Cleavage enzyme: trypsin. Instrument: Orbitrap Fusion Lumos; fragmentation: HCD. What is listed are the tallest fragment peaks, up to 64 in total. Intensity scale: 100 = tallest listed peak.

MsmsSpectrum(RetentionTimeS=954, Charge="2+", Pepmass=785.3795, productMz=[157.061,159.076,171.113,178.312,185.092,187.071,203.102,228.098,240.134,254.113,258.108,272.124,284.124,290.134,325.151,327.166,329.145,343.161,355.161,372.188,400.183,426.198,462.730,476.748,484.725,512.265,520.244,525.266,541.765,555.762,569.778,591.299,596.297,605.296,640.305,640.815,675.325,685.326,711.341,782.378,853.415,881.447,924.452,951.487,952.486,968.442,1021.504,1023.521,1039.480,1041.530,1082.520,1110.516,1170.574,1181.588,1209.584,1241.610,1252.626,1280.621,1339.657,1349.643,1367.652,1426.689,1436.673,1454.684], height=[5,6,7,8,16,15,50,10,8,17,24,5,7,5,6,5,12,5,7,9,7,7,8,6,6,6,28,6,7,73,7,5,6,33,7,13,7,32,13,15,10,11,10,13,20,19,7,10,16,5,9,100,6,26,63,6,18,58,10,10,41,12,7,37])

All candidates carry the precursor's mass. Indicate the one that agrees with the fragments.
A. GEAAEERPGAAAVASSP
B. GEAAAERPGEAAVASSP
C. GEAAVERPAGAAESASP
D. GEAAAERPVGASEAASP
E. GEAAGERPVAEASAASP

Option B, GEAAAERPGEAAVASSP. Matched b and y ions by option: 18 for A, 23 for B, 10 for C, 13 for D and 8 for E.

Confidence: 99%
Ions assigned: 159.076 [a2] | 171.113 [AV internal] | 185.092 [y2-H2O] | 187.071 [b2] | 203.102 [y2] | 258.108 [b3] | 272.124 [y3-H2O] | 284.124 [PGE internal] | 290.134 [y3] | 329.145 [b4] | 343.161 [y4-H2O] | 355.161 [PGEA internal] | 372.188 [a5] | 400.183 [b5] | 426.198 [PGEAA internal] | 484.725 [b10++] | 512.265 [y11-H2O++] | 520.244 [b11++] | 525.266 [PGEAAV internal] | 555.762 [b12++] | 605.296 [b13++] | 640.815 [b14++] | 675.325 [b15-H2O++] | 685.326 [b7] | 782.378 [b8] | 968.442 [b10] | 1023.521 [y11-H2O] | 1039.480 [b11] | 1041.530 [y11] | 1082.520 [a12] | 1110.516 [b12] | 1170.574 [y12] | 1181.588 [a13] | 1209.584 [b13] | 1241.610 [y13] | 1252.626 [a14] | 1280.621 [b14] | 1339.657 [a15] | 1349.643 [b15-H2O] | 1367.652 [b15] | 1426.689 [a16] | 1436.673 [b16-H2O] | 1454.684 [b16]